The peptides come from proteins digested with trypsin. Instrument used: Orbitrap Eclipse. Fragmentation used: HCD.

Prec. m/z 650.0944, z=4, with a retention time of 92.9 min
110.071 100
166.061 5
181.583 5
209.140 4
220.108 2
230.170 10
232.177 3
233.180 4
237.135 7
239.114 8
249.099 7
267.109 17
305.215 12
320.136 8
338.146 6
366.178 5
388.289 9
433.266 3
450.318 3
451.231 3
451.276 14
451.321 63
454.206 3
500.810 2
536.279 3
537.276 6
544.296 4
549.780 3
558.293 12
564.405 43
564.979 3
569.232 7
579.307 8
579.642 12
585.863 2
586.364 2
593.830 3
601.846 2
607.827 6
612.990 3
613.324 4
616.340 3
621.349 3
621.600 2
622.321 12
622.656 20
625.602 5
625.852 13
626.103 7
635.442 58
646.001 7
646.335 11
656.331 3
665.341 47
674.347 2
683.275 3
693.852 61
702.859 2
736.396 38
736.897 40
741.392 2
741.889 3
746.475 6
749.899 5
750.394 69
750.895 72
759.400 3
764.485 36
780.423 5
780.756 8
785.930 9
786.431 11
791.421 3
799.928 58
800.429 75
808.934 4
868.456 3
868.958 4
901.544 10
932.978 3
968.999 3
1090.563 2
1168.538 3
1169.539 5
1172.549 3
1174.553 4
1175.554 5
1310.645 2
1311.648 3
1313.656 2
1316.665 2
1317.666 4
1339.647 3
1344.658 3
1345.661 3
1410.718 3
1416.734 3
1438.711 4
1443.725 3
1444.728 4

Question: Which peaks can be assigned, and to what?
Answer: 110.071 (immonium H), 800.429 (b12-H3PO4^2+ isotope), 750.895 (b11-H3PO4^2+ isotope), 750.394 (b11-H3PO4^2+), 451.321 (y1), 693.852 (b10-H3PO4^2+), 635.442 (y3), 799.928 (b12-H3PO4^2+), 665.341 (b9-H3PO4^2+), 564.405 (y2), 764.485 (y4), 267.109 (int. HE), 451.276 (y5^2+), 625.852 (parent-H3PO4^4+ isotope), 558.293 (b7-H3PO4^2+), 305.215 (intact tag), 901.544 (y5), 239.114 (int. HE-CO), 320.136 (int. HEA-H2O), 237.135 (int. VH), 626.103 (parent-H3PO4^4+ 2nd isotope), 249.099 (int. HE-H2O), 569.232 (b5-H3PO4), 746.475 (y4-H2O), 338.146 (int. HEA), 607.827 (b8-H3PO4^2+), 366.178 (int. VHE), 625.602 (parent-H3PO4^4+), 209.140 (int. VH-CO), 868.958 (b13-H3PO4^2+ isotope), 454.206 (b4-H3PO4), 868.456 (b13-H3PO4^2+), 932.978 (b14-H3PO4^2+), 683.275 (b6-H3PO4), 451.231 (int. HEAL), 586.364 (y8^2+ isotope), 500.810 (y6^2+), 585.863 (y8^2+)

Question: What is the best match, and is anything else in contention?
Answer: [Acetyl]-AS[Phospho]DRDNK[TMTpro]VDGIVHEALK[TMTpro], firm, 99%

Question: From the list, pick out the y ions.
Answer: y1, y2, y3, y4, y5, y6 and y8.

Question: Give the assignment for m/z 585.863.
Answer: The m/z 585.863 peak is y8^2+, meaning the last 8 residues (GIVHEALK), charge 2+.